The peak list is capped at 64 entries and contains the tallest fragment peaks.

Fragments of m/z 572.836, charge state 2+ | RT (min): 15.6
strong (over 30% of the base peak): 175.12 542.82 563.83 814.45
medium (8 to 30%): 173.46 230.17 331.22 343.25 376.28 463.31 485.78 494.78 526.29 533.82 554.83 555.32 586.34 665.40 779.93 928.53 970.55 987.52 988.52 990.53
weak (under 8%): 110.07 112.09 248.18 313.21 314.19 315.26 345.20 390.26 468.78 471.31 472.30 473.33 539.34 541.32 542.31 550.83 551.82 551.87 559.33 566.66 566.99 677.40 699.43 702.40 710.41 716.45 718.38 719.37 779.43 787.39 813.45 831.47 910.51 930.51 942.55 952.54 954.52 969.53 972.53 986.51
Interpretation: [TMT6plex]-IQDLDRR
Probability: 98%
PTMs: a TMT 6/10/11-plex tag on the N-terminus | Formula: C45[13C]4H86N15[15N]O15 | Calculated mass: 1143.6563 Da | Intensity explained: 53% | Bond coverage: 6 of 6 | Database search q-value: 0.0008 | Species: Homo sapiens | Precursor neutral mass: 1143.657 Da | Order not shown by the fragments: none
Fragment matches:
112.09  immonium R-NH3
175.12  y1
230.17  tag ion
313.21  y2-H2O
314.19  y2-NH3
315.26  a1
331.22  y2
343.25  b1
471.31  b2
485.78  b6²⁺
541.32  y4-H2O
542.31  y4-NH3
559.33  y4
563.83  p-H2O²⁺
586.34  b3
699.43  b4
814.45  b5
942.55  a6
952.54  b6-H2O
970.55  b6

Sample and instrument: Taxon: Homo sapiens. Digestion protease: trypsin. Fragmentation was carried out by HCD, with Orbitrap Fusion as the instrument.